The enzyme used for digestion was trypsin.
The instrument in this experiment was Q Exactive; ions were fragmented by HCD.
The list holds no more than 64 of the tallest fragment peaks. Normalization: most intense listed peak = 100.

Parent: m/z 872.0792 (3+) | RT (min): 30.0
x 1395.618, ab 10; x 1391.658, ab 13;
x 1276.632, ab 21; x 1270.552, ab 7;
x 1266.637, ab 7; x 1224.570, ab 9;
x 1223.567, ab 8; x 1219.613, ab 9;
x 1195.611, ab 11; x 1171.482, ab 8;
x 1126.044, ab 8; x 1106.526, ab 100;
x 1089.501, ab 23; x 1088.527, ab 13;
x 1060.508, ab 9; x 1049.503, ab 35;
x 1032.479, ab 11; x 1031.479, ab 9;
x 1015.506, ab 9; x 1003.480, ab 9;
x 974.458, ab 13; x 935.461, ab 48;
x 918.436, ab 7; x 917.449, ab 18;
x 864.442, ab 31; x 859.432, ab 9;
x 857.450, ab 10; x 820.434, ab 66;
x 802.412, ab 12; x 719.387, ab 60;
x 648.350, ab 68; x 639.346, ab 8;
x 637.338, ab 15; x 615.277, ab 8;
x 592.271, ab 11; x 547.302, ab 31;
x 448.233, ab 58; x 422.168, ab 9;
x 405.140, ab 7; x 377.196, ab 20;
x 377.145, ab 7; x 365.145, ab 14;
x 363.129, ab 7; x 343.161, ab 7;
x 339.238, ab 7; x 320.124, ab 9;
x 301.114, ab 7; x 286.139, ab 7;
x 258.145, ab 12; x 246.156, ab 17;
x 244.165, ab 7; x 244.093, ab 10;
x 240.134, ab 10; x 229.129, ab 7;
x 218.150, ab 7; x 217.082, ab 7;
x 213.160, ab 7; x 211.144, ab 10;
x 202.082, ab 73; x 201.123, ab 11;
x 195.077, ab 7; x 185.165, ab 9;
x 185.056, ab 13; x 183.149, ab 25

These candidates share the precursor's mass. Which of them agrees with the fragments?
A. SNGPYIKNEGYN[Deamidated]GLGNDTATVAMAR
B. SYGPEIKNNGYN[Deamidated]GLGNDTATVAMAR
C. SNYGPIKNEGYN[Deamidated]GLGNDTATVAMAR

C, SNYGPIKNEGYN[Deamidated]GLGNDTATVAMAR. b and y ions that find a matching peak: 18 for A, 17 for B and 20 for C.

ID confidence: 0.99
Ion assignments:
183.149	int(PI-28)
185.056	b(2)-17
201.123	int(TV)
202.082	b(2)
211.144	int(PI)
217.082	int(DT)
229.129	y(2)-17
244.093	int(NE)
246.156	y(2)
286.139	int(N[Deamidated]GL)
301.114	int(NEG)
339.238	int(PIK)
343.161	int(N[Deamidated]GLG)
365.145	b(3)
377.196	y(3)
405.140	b(4)-17
422.168	b(4)
448.233	y(4)
547.302	y(5)
615.277	b(6)-17
639.346	int(PIKNEG)
648.350	y(6)
719.387	y(7)
820.434	y(8)
917.449	y(9)-18
918.436	y(9)-17
935.461	y(9)
1003.480	b(9)
1032.479	y(10)-17
1049.503	y(10)
1060.508	b(10)
1089.501	y(11)-17
1106.526	y(11)
1219.613	y(12)
1223.567	b(11)
1224.570	b(11) iso1
1276.632	y(13)
1391.658	y(14)
1395.618	b(13)